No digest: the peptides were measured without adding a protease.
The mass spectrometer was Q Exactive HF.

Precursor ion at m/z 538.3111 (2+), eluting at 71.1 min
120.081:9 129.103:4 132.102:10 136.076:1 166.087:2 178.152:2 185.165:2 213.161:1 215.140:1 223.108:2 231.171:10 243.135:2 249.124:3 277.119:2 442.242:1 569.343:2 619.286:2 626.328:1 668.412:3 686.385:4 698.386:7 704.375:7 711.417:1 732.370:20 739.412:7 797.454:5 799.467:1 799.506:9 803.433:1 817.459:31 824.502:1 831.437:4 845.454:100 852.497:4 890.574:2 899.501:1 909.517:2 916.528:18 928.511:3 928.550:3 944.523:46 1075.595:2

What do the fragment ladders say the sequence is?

The precursor's neutral mass is 1074.608 Da, given m/z 538.3111 and charge 2+.

y ladder as read from the C-terminus, with water plus a proton (19.018) as the base:
y1 132.102: +113.084 = L/I
y2 231.171: +99.069 = V
y 799.506: +568.335 = residues not identified by this step
y 928.550: +129.044 = E
How far from the last y ion to MH+? 147.06 = F

b series from the N-terminal end, starting value H+ (1.007):
b2 277.119: +276.112 = a gap that could be E + F
b 619.286: +342.167 = a gap that could be R + W
b 732.370: +113.084 = L/I
b 845.454: +113.084 = L/I
b 944.523: +99.069 = V
Gap from the last b ion to MH+ - H2O: 113.08 = L/I

Result: FE[gap 342.167]LLVL, incomplete where a mass is shown. Any L could be I.

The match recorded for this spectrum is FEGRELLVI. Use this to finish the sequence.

342.167 = GRE (calculated 342.165)
Calculated mass 1074.607 Da; observed 1074.608 Da.

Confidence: 0.99
Ion assignments: imm F at 120.081, y1+ at 132.102, y2-H2O+ at 213.161, internal EL-CO at 215.140, y2+ at 231.171, internal EL at 243.135, a2+ at 249.124, b2+ at 277.119, b5+ at 619.286, a6+ at 704.375, b6+ at 732.370, y7+ at 799.506, a7+ at 817.459, b7+ at 845.454, a8+ at 916.528, y8+ at 928.550, b8+ at 944.523